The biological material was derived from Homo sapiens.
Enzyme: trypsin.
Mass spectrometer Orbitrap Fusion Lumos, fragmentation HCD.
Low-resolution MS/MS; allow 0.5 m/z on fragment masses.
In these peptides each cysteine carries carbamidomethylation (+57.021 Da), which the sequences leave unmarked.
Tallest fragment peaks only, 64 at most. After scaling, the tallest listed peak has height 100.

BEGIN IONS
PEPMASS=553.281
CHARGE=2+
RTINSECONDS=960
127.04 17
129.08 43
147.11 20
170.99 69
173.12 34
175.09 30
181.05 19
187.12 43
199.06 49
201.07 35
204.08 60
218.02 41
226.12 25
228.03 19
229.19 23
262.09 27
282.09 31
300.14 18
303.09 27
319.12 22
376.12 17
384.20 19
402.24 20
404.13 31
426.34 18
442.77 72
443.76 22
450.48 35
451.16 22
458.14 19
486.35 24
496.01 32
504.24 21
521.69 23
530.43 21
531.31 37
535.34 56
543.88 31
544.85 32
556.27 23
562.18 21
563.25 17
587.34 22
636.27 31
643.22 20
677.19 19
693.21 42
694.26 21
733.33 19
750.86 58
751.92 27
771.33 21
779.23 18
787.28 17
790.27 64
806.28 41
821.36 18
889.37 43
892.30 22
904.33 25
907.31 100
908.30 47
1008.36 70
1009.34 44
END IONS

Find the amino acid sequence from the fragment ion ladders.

Precursor: m/z 553.281; charge: 2+; neutral mass: 1104.547 Da.

y series read C-terminus first; origin at water plus a proton (19.018):
y1 147.11: +128.09 = K/Q
y2 204.08: +56.97 = G
y3 303.09: +99.01 = V
y4 404.13: +101.04 = T
y6 693.21: +289.08 = a gap, perhaps C(+57.02) + E
y7 806.28: +113.07 = L/I
y8 907.31: +101.03 = T
y9 1008.36: +101.05 = T
Final y -> MH+: 97.19 = P

b ions read from the N-terminal end; the starting point is a proton (1.007):
b2 199.06: +198.05 = a gap, perhaps P + T, or V + V
b3 300.14: +101.08 = T

Together the steps give PTTL<289.08>TVG(K/Q), with each open stretch written as its mass. L stands for leucine or isoleucine, which have the same mass.

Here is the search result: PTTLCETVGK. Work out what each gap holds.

289.08 = C[+57.0215]E (calculated 289.073)
Whole peptide: calculated 1104.549 Da, measured 1104.547.

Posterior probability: 0.99
Peak assignments: y1-H2O = 129.08 | y1 = 147.11 | a2 = 170.99 | b2-H2O = 181.05 | b2 = 199.06 | y2 = 204.08 | b3-H2O = 282.09 | b3 = 300.14 | y3 = 303.09 | y4 = 404.13 | prec-H2O^2 = 543.88 | y6 = 693.21 | y6 iso1 = 694.26 | y7 = 806.28 | y8 = 907.31 | y8 iso1 = 908.30 | y9 = 1008.36 | y9 iso1 = 1009.34